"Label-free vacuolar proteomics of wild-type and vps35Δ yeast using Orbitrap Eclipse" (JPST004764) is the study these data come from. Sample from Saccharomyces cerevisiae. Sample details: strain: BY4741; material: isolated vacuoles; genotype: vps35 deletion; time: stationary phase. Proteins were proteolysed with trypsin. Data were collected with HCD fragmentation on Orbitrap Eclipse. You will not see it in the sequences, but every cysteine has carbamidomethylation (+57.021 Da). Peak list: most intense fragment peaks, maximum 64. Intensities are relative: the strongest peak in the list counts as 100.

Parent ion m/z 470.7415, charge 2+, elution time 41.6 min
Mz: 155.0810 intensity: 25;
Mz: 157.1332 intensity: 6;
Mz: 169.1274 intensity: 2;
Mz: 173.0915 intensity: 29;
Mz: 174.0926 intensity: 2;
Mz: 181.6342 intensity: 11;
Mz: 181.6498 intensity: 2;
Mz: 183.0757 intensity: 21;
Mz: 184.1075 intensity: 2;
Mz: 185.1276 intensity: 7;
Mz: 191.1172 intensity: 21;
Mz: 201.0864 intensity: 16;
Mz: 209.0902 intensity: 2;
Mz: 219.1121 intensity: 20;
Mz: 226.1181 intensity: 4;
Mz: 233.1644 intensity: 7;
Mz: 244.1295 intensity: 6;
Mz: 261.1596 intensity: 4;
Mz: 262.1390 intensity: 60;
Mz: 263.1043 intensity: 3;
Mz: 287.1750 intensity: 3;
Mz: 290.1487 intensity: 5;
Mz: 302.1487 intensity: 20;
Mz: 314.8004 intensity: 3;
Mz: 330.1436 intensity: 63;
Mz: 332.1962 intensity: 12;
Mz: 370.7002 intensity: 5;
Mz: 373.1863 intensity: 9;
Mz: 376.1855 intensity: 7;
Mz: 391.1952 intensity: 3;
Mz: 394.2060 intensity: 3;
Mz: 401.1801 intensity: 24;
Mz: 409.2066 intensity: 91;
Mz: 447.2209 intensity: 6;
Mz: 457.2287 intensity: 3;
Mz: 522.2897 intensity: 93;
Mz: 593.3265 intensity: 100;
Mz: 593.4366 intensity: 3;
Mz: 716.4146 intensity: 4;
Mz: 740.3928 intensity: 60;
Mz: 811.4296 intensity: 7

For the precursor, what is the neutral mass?
A neutral mass of 939.468 Da follows from (m/z − 1.00728) × 2.

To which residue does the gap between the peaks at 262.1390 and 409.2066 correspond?
The observed gap, 147.0676, agrees with the residue mass of phenylalanine (F), 147.0684.

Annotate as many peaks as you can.
262.1390	y2
409.2066	y3
522.2897	y4
593.3265	y5
740.3928	y6
370.7002	y6^2
811.4296	y7
201.0864	b2
244.1295	y2-H2O
391.1952	y3-H2O
183.0757	b2-H2O
330.1436	b3-H2O
401.1801	b4-H2O
173.0915	a2
157.1332	int(AL-CO)
185.1276	int(AL)
191.1172	int(AF-CO)
219.1121	int(AF)
233.1644	int(LF-CO)
261.1596	int(LF)
290.1487	int(AFA)
332.1962	int(FAL)
376.1855	int(LFD)
447.2209	int(ALFD)
174.0926	a2+i

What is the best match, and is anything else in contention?
EAFALFDK (confident)